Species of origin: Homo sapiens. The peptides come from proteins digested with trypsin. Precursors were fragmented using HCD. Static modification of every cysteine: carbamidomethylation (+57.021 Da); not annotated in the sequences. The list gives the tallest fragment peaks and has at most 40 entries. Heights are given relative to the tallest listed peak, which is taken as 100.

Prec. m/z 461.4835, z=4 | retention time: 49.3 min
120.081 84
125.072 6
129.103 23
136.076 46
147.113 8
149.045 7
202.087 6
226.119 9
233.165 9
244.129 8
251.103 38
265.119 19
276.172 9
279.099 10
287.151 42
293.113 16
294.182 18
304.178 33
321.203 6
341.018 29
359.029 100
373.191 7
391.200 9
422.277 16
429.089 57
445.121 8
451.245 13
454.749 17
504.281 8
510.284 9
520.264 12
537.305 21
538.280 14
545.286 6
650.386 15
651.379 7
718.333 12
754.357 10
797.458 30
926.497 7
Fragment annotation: 120.08 immonium F | 136.08 immonium Y | 287.15 b2-NH3 | 251.10 internal-DY-CO | 304.18 b2 | 797.46 y6 | 129.10 y1-H2O | 537.31 y4 | 265.12 internal-YE-CO | 294.18 y2 | 454.75 y7-H2O^2 | 422.28 y3 | 293.11 internal-YE | 650.39 y5 | 538.28 b4 | 451.25 b3 | 520.26 b4-H2O | 754.36 b6 | 279.10 internal-DY | 510.28 a4 | 276.17 y2-H2O | 391.20 internal-DKF | 244.13 internal-DK | 504.28 internal-FLDK | 147.11 y1 | 926.50 y7 | 545.29 y8^2
Suggested sequence: FRFSTDYEFLDKFK [very high]
Modified residues: none
Monoisotopic mass: 1841.8988 Da
Share of listed intensity explained: 67%
Backbone bonds with an ion: 11 of 13
Protein match: Protein-lysine methyltransferase METTL21C (METTL21C, Q5VZV1)
Measured neutral mass: 1841.905 Da
Order not fixed by the main ion series: F1-R2, T5-D6